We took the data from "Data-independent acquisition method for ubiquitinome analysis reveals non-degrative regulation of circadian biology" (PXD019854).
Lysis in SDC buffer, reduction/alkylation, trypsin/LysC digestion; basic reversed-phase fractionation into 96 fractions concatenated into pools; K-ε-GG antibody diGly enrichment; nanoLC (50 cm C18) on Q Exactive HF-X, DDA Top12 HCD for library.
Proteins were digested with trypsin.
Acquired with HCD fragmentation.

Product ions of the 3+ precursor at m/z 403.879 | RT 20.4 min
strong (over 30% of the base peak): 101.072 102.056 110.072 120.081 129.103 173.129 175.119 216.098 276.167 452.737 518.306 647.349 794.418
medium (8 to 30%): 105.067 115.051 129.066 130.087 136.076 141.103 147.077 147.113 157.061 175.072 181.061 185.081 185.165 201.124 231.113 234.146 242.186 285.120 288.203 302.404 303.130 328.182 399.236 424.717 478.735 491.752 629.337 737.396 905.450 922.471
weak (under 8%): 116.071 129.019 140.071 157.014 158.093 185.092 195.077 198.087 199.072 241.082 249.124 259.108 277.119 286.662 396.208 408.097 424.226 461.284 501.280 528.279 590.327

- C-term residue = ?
  Residue: arginine (R).

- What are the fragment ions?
  175.119: y1 | 276.167: y2 | 518.306: y3 | 647.349: y4 | 794.418: y5 | 922.471: y6 | 201.124: b2 | 158.093: y1-NH3 | 501.280: y3-NH3 | 629.337: y4-H2O | 905.450: y6-NH3 | 452.737: y6-H2O 2+ | 173.129: a2 | 147.077: internal SS-CO | 157.061: internal SS-H2O | 175.072: internal SS | 198.087: internal SQ-H2O | 216.098: internal SQ | 249.124: internal FE-CO | 259.108: internal FE-H2O | 277.119: internal FE | 285.120: internal SSQ-H2O | 303.130: internal SSQ | 101.072: imm Q | 102.056: imm E | 120.081: imm F

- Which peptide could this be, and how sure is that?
  ISSQFEK[GG]TR
Est. probability: 0.99

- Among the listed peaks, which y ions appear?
  y1, y2, y3, y4, y5 and y6.

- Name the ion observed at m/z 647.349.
  The m/z 647.349 peak is y4, meaning the last 4 residues (EKTR), charge 1+.

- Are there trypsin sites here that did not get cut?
  No site was missed.

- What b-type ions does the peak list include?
  b2.